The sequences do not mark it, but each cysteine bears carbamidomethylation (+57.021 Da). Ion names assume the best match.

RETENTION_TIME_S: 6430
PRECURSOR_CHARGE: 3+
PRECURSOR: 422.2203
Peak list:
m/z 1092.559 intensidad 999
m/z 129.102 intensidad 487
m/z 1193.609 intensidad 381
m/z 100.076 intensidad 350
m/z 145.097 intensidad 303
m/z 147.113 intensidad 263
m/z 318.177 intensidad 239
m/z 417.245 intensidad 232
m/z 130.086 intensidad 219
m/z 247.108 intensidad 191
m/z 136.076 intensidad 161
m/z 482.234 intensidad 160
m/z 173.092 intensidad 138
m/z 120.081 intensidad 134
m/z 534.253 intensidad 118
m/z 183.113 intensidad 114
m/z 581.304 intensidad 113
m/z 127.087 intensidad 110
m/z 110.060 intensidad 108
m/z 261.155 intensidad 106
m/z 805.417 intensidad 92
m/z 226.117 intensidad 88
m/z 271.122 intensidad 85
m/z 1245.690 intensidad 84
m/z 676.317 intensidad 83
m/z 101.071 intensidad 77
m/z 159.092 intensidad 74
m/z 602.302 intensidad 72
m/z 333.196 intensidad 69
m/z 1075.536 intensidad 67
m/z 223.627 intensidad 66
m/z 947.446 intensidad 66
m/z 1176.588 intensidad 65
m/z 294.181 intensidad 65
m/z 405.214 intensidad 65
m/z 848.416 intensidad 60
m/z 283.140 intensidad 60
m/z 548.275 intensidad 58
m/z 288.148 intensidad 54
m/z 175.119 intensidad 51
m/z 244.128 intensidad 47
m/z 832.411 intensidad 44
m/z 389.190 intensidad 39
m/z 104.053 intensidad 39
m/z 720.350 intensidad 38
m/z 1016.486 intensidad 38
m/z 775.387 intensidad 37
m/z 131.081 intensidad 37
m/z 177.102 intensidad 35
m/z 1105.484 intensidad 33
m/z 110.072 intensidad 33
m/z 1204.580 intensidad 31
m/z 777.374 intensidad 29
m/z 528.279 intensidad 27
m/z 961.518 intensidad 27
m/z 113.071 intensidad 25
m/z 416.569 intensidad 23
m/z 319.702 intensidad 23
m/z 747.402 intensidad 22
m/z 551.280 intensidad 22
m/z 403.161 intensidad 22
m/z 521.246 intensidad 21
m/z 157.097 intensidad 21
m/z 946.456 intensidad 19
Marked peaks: y9 1092.559 | y1-H2O 129.102 | y10 1193.609 | a2 145.097 | y1 147.113 | y3 318.177 | y4 417.245 | y1-NH3 130.086 | immonium Y 136.076 | b2 173.092 | y2 261.155 | y7 805.417 | immonium Q 101.071 | y9-NH3 1075.536 | y10-NH3 1176.588 | int. MR 288.148 | y2-NH3 244.128 | immonium M 104.053 | b6 720.350 | y2²⁺ 131.081 | y5-NH3 528.279 | y8 961.518 | int. VG 157.097
Interpretation: ATMRPYQVGNK
Confidence: very high
Molecular formula: C54H89N17O16S
Theoretical neutral mass: 1263.6394 Da
Precursor error: -0.3 ppm
Matched intensity: 58%
Cleavages seen: 9 of 10

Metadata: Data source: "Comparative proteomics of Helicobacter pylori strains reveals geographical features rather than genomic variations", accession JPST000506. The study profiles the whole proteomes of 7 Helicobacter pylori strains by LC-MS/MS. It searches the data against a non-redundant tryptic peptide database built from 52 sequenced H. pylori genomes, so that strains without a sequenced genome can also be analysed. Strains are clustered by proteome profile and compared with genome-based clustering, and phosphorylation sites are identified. Protease for the digest: trypsin.